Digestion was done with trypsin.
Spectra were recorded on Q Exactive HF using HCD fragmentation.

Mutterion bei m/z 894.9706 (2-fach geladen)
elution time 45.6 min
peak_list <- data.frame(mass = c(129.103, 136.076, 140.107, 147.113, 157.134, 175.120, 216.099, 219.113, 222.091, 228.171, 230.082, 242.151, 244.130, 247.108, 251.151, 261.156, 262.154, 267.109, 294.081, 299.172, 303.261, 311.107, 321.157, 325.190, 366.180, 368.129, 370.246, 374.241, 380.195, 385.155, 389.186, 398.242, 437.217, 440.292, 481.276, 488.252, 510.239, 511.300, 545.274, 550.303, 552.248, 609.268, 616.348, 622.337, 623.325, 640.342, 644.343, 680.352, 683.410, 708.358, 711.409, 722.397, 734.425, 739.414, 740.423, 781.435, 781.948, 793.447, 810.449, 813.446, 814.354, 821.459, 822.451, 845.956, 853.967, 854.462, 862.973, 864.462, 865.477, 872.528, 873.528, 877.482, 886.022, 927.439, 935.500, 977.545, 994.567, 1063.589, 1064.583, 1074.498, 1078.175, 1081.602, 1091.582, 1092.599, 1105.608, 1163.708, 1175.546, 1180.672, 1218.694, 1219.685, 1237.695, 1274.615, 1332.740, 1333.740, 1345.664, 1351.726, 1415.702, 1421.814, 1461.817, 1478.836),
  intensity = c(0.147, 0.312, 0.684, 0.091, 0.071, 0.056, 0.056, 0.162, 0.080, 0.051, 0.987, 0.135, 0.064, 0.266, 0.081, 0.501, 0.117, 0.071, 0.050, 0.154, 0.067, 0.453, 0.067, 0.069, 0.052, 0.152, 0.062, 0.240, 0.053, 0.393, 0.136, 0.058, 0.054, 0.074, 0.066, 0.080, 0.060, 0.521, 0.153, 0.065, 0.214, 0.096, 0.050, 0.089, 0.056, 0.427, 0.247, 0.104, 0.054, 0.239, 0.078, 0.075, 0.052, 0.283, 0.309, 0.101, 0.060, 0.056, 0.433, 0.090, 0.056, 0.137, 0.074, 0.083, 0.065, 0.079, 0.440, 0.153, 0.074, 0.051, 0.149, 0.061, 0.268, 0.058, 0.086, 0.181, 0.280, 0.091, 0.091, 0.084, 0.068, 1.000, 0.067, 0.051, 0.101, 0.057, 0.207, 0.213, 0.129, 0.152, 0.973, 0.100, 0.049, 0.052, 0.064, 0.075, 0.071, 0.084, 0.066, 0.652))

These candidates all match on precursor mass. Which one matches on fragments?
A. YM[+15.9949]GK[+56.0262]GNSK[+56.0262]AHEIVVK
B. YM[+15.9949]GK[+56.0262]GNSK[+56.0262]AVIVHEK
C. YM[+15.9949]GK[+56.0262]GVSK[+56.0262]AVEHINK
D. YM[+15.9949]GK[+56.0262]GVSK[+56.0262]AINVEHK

C, sequence YM[+15.9949]GK[+56.0262]GVSK[+56.0262]AVEHINK. Matching the b and y ions to the spectrum gives 12 for A, 12 for B, 21 for C and 15 for D.

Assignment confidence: good, 90%
Interpreted peaks: 1081.602 (y9), 1237.695 (y11), 1478.836 (y13), 511.300 (y4), 261.156 (y2), 311.107 (b2), 862.973 (prec-CH4SO 2+), 810.449 (y7), 640.342 (y5), 136.076 (Imm-Y), 739.414 (y6), 994.567 (y8), 247.108 (b2-CH4SO), 644.343 (b6-CH4SO), 374.241 (y3), 708.358 (b12 2+), 552.248 (b4), 1180.672 (y10), 977.545 (y8-NH3), 299.172 (GK[+56.0262]G internal), 545.274 (b5-CH4SO), 1219.685 (y11-H2O), 368.129 (b3), 129.103 (y1-H2O), 389.186 (b7-H2O 2+), 242.151 (GK[+56.0262] internal), 781.435 (y14-CH4SO 2+), 609.268 (b5), 1064.583 (y9-NH3), 147.113 (y1), 1063.589 (y9-H2O), 813.446 (y14 2+), 622.337 (y5-H2O), 1421.814 (y12), 251.151 (HI internal), 488.252 (b4-CH4SO), 711.409 (y12 2+), 267.109 (EH internal), 1415.702 (b12), 1461.817 (y13-NH3), 244.130 (y2-NH3), 398.242 (GK[+56.0262]GV internal), 437.217 (AVEH internal), 380.195 (EHI internal), 366.180 (VEH internal)